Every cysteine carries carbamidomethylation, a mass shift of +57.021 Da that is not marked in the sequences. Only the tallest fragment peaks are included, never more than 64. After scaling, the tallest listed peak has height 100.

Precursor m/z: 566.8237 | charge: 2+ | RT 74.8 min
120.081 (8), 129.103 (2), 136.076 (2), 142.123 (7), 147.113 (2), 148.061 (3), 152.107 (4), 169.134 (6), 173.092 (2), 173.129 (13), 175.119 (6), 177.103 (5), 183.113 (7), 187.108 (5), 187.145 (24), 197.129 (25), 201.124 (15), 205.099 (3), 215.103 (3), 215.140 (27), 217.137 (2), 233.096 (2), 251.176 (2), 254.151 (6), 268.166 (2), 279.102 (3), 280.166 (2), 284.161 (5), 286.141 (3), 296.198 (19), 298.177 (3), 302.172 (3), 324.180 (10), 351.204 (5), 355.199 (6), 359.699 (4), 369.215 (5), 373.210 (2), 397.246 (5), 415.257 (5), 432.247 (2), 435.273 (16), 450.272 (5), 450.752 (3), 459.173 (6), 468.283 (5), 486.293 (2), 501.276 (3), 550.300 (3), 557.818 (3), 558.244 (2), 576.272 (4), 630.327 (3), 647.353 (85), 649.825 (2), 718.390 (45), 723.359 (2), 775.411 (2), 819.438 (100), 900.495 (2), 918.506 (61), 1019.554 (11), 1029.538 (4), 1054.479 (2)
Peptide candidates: {"LTVTAPDLFR": "99%"}
Mods: none; Mass error: +3.6 ppm; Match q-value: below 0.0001; Precursor neutral mass: 1131.633 Da; Order not fixed by the main ion series: L8-F9
Marked peaks: 175.119 y1; 435.273 y3; 550.300 y4; 647.353 y5; 324.180 y5²⁺; 718.390 y6; 359.699 y6²⁺; 819.438 y7; 918.506 y8; 1019.554 y9; 215.140 b2; 415.257 b4; 486.293 b5; 630.327 y5-NH3; 900.495 y8-H2O; 450.752 y8-H2O²⁺; 501.276 y9-H2O²⁺; 197.129 b2-H2O; 296.198 b3-H2O; 397.246 b4-H2O; 468.283 b5-H2O; 187.145 a2; 557.818 parent-H2O²⁺; 173.092 internal TA; 173.129 internal TV-CO; 183.113 internal TV-H2O; 201.124 internal TV; 284.161 internal TVT-H2O; 302.172 internal TVT; 369.215 internal VTAP; 373.210 internal TVTA; 120.081 F immonium

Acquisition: Taxon: Cricetulus griseus. Experimental condition: strain: CHO-K1GS (non-antibody producing); material: cell pellet; medium: CD FortiCHO with 4 mM L-glutamine; treatment: cycloheximide before harvest; dose: 100 µg/ml for 5 min; time: 96 h (exponential phase). enzyme=trypsin. The mass spectrometer used was Orbitrap Eclipse, with HCD as the fragmentation method.